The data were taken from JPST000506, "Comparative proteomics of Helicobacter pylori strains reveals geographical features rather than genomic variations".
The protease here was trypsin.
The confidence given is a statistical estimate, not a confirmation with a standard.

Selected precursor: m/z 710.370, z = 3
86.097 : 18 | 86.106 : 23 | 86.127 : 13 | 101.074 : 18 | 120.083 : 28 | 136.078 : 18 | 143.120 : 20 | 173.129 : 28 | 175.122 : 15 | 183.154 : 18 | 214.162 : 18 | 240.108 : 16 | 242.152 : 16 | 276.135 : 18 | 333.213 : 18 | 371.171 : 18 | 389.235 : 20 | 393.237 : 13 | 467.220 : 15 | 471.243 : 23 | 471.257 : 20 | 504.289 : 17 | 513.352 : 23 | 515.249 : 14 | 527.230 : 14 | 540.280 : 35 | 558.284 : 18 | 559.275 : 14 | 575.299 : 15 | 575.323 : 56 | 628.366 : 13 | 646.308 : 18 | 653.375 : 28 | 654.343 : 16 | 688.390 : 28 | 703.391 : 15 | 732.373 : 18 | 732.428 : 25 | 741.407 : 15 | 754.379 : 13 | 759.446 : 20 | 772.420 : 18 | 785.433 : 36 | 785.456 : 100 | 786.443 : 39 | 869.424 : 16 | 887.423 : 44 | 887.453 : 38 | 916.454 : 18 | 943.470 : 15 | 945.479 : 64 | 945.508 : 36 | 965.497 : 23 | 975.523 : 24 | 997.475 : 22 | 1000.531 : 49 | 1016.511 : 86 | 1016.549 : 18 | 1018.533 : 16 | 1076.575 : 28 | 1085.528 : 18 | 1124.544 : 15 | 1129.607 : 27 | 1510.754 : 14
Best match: [Carbamidomethyl]-LATQSITDLLAC[Carbamidomethyl]PIADTIR
Certainty: medium
Alternative assignments: none found
Annotated peaks:
785.46 → y7
1016.51 → y9
945.48 → y8
575.32 → y5
1000.53 → b9
887.45 → b8
540.28 → b5-H2O
688.39 → y6
1129.61 → y10
471.26 → b4
143.12 → a1
558.28 → b5
772.42 → b7
86.10 → immonium L/I
654.34 → b6-NH3
869.42 → b8-H2O
242.15 → b2
175.12 → y1
393.24 → y7++